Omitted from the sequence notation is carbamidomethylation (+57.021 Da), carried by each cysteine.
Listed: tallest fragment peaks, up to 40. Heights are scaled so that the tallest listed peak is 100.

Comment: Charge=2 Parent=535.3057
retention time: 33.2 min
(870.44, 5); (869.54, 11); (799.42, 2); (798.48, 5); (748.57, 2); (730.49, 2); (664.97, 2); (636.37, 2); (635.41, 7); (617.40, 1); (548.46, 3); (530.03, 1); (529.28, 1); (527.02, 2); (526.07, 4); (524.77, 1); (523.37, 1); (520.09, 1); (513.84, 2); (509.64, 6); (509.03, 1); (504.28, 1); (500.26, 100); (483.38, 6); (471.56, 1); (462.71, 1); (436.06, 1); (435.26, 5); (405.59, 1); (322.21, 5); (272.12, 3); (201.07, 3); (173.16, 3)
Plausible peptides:
1. SLAYSILFR, probability 99%
Formula: C51H80N12O13
Precursor mass error: +0.1 ppm
Explained intensity: 21%
Protein: Phenylalanine--tRNA ligase beta subunit (pheT, A0AAC9W4F7)
Position in protein: 754-762
Observed mass: 1068.597 Da
What each peak is:
322.21 → y2 +FR
548.46 → y4 +IL
798.48 → y6 +YS
869.54 → y7 +A
201.07 → b2 +SL
272.12 → b3 +A
748.57 → b7
173.16 → a2
799.42 → y6 M+1
870.44 → y7 M+1

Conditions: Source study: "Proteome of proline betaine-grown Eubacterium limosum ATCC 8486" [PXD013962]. The sample analysed here came from Eubacterium limosum. Anaerobic cultures harvested at OD600 0.45; cryogrinding, RIPA and urea/thiourea lysis, TCA precipitation, trypsin digestion; 2D LC (high-pH C18, 8 fractions, then low-pH C18) on Orbitrap Fusion with CID/ETD ion-trap MS2. Sample details: strain: ATCC 8486; material: cells; medium: defined medium with 50 mM proline betaine; treatment: growth substrate proline betaine. The digesting enzyme was trypsin. Tandem mass spectra were obtained on Orbitrap Fusion. Fragments were measured at unit resolution, so match them within 0.5 m/z.